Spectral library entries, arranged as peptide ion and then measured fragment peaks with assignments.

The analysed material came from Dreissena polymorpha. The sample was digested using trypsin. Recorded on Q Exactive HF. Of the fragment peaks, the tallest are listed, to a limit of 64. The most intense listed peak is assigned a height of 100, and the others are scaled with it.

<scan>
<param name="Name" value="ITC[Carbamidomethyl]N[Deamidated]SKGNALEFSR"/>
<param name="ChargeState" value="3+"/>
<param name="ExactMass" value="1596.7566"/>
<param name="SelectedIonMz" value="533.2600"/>
<masses>110.072 119.082 120.081 127.086 129.102 130.087 133.043 136.075 142.122 147.113 152.107 154.097 155.081 157.061 157.134 158.092 169.133 172.108 173.129 175.119 182.092 187.144 200.103 201.123 213.060 215.139 216.135 229.117 239.094 245.124 262.085 262.151 270.108 276.167 282.144 288.204 339.165 363.094 409.219 418.245 511.272 515.260 520.249 538.261 544.274 554.790 564.257 566.289 612.303 651.344 658.334 665.367 683.812 692.320 722.388 735.365 742.838 768.347 836.419 867.415 893.445 1021.542 1108.565 1223.603</masses>
<heights>100.00 22.03 43.23 32.40 90.84 6.31 20.99 18.97 35.03 14.93 5.82 6.25 6.20 5.49 4.87 10.47 4.59 4.68 18.06 43.70 5.54 54.92 10.44 22.51 22.88 27.95 12.88 4.66 11.69 5.97 10.33 12.62 4.80 14.25 6.49 5.04 5.27 4.85 36.88 9.11 13.42 5.59 5.63 49.79 5.50 43.57 24.97 5.64 14.61 35.71 22.18 4.64 6.01 16.27 21.68 5.44 4.63 26.70 17.76 12.71 97.50 20.56 18.84 17.37</heights>
<annotation>"" "" "F immonium" "" "" "" "C(cam) immonium" "" "" "" "" "" "" "" "" "y1-NH3+" "" "" "" "y1+" "" "a2+" "" "" "" "b2+" "SK internal" "" "" "y2-NH3+" "TC[Carbamidomethyl] internal" "y2+" "" "" "" "" "" "C[Carbamidomethyl]N[Deamidated]S internal" "y3+" "" "y9++" "" "y4-H2O+" "y4+" "" "y10++" "" "" "y11++" "y5+" "" "" "y12-NH3++" "y12++" "y6+" "" "y13++" "" "y7+" "" "y8+" "y9+" "y10+" "y11+"</annotation>
</scan>
How sure: 99%